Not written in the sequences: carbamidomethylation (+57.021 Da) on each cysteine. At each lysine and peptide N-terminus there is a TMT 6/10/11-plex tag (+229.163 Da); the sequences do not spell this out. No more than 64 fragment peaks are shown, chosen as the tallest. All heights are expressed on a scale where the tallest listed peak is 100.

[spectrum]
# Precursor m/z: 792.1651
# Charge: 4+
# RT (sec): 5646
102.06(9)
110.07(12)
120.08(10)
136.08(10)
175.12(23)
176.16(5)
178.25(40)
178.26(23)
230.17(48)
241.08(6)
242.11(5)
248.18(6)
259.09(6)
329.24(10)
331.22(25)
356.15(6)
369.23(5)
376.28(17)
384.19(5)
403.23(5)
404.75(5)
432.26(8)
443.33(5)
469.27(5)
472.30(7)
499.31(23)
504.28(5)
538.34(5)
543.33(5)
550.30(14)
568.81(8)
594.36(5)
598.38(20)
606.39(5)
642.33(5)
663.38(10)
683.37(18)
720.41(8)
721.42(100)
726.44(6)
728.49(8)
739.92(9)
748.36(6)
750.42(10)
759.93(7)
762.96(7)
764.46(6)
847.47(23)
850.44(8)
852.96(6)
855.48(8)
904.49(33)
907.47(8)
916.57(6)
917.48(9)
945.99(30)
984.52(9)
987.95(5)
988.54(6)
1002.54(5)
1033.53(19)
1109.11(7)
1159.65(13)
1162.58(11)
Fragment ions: 175.12 y1; 403.23 y3; 550.30 y4; 663.38 y5; 750.42 y6; 847.47 y7; 904.49 y8; 1033.53 y9; 1162.58 y10; 331.22 b1; 499.31 b3; 598.38 b4; 726.44 b5; 855.48 b6; 984.52 b7; 683.37 b10++; 739.92 b11++; 852.96 b13++; 917.48 b14++; 945.99 b15++; 1002.54 b16++; 241.08 internal EE-H2O; 242.11 internal GPS; 259.09 internal EE; 356.15 internal EEP; 102.06 Imm-E; 120.08 Imm-F; 230.17 cleaved tag
Best candidate: TPAVQEEPQRIPEEGLEEGPSLFVER
Chance of being right: 99%
Formula: C136[13C]4H222N35[15N]O47 | Theoretical neutral mass: 3164.6193 Da | Matched intensity: 51% | Bonds covered: 20 of 25 | Protein's organism: Desulfitobacterium hafniense | Precursor neutral mass: 3164.631 Da

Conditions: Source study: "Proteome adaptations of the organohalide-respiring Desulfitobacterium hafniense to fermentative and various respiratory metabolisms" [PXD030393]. The sample was obtained from Desulfitobacterium hafniense DCB-2. The peptides come from proteins digested with trypsin. The peptide ions were fragmented by HCD; the mass spectrometer was Orbitrap Fusion Lumos.